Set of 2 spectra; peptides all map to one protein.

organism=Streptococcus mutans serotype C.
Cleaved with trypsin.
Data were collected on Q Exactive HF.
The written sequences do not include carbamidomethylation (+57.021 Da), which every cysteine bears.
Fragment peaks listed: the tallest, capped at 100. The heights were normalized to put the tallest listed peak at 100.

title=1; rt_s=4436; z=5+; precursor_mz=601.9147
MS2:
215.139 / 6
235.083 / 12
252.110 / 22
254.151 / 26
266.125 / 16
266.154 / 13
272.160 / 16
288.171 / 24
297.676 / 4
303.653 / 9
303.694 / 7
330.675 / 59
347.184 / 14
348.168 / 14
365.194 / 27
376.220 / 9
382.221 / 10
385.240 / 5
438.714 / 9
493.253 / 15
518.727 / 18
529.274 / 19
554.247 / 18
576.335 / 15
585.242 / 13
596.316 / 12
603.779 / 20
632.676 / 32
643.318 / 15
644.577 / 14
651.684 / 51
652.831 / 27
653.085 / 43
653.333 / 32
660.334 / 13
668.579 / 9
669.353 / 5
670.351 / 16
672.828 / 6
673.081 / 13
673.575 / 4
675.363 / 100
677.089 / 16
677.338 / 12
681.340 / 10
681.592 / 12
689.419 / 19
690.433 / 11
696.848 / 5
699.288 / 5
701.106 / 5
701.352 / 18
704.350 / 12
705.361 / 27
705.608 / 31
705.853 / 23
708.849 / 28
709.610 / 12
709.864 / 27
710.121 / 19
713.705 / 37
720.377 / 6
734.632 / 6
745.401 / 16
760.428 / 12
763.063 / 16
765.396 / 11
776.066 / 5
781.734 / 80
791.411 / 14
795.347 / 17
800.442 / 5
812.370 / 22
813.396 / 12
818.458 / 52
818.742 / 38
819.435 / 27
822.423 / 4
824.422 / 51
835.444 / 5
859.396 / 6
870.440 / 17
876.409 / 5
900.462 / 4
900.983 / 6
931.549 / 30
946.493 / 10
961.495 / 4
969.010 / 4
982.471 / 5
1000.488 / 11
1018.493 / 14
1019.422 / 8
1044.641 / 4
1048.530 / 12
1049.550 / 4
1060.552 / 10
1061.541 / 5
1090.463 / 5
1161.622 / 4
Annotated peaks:
- y(4)++, 266.154
- y(5)++ +E, 330.675
- y(7)+ +TD, 876.409
- y(7)++, 438.714
- y(8)++ +C, 518.727
- y(9)++ +A, 554.247
- y(10)++ +V, 603.779
- y(12)++ +PL, 708.849
- y(13)++ +L, 765.396
- y(16)+++ +PLR, 632.676
- y(17)+++ +G, 651.684
- y(18)+++ +A, 675.363
- y(19)+++ +D, 713.705
- y(21)+++ +GF, 781.734
- y(22)+++ +Q, 824.422
- b(7)+, 720.377
- b(9)+ +FD, 982.471
- y(5)-NH3+, 643.318
- y(7)-NH3+, 859.396
- y(8)-NH3+, 1019.422
- y(9)-NH3+, 1090.463
- y(19)-NH3++, 1061.541
- b(16)-NH3++, 835.444
- int LNH, 365.194
- int LNHQ, 493.253
Matches:
1) AVLNHQGFDAGPLRLPLVACTDEEARR, 99%

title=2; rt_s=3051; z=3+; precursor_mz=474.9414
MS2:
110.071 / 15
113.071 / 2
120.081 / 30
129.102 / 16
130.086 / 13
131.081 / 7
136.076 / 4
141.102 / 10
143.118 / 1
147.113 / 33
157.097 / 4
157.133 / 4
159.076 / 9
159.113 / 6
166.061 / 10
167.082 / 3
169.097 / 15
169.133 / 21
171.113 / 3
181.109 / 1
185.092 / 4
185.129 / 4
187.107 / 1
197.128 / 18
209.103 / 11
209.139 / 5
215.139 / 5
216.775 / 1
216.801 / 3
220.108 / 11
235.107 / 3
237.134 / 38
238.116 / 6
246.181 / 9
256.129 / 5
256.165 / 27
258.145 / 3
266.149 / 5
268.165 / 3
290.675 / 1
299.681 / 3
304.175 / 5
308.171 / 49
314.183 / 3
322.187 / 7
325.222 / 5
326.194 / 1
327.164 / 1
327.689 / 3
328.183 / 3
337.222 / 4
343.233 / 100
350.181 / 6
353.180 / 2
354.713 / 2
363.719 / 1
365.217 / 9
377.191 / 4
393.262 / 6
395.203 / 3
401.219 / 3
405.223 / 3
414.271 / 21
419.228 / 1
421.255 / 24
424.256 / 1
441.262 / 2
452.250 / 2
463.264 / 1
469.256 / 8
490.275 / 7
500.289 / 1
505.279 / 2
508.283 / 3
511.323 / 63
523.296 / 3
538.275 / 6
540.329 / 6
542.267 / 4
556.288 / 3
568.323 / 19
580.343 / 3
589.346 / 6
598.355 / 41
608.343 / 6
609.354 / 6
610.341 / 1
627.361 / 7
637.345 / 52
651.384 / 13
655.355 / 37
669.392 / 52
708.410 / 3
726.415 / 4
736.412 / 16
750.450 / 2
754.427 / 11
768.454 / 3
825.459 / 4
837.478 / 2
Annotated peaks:
- y(1)+ +K, 147.113
- y(2)+ +V, 246.181
- y(3)+ +P, 343.233
- y(4)+ +A, 414.271
- y(5)+ +P, 511.323
- y(5)++, 256.165
- y(6)+ +S, 598.355
- y(6)++, 299.681
- y(7)+ +A, 669.392
- y(8)+ +V, 768.454
- b(2)+ +VH, 237.134
- b(3)+ +A, 308.171
- b(4)+ +L, 421.255
- b(5)+ +F, 568.323
- b(6)+ +S, 655.355
- b(6)++, 328.183
- b(7)+ +V, 754.427
- b(8)+ +A, 825.459
- b(10)++ +SP, 505.279
- y(1)-H2O+, 129.102
- y(1)-NH3+, 130.086
- y(3)-H2O+, 325.222
- y(6)-H2O+, 580.343
- y(6)-H2O++, 290.675
- y(7)-H2O+, 651.384
- y(7)-H2O++, 326.194
- y(8)-H2O+, 750.450
- y(9)-H2O+, 837.478
- b(6)-H2O+, 637.345
- b(7)-H2O+, 736.412
- a(2)+, 209.139
- a(4)+, 393.262
- a(5)+, 540.329
- a(6)+, 627.361
- int AS-CO, 131.081
- int PA-CO, 141.102
- int VA-CO, 143.118
- int SP-CO, 157.097
- int AL-CO, 157.133
- int AS, 159.076
- int SV-CO, 159.113
- int SP-H2O, 167.082
- int PA, 169.097
- int PV-CO, 169.133
- int VA, 171.113
- int HA-CO, 181.109
- int SP, 185.092
- int AL, 185.129
- int SV, 187.107
- int PV, 197.128
- int HA, 209.103
- int FS, 235.107
- int ASP, 256.129
- int SVA, 258.145
- int PAP, 266.149
- int APV, 268.165
- int HAL, 322.187
- int ASPA, 327.164
- int SPAP, 353.180
- int PAPV, 365.217
- int ALFS, 419.228
- int HALF, 469.256
- imm H, 110.071
- imm F, 120.081
Matches:
1) VHALFSVASPAPVK, 99%

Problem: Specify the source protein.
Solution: 4-hydroxy-tetrahydrodipicolinate synthase (dapA, Q8DUE5).

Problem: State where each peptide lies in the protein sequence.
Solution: VHALFSVASPAPVK (246-259), AVLNHQGFDAGPLRLPLVACTDEEARR (260-286).

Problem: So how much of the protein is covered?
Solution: Coverage by residue: 41 of 293 (14%).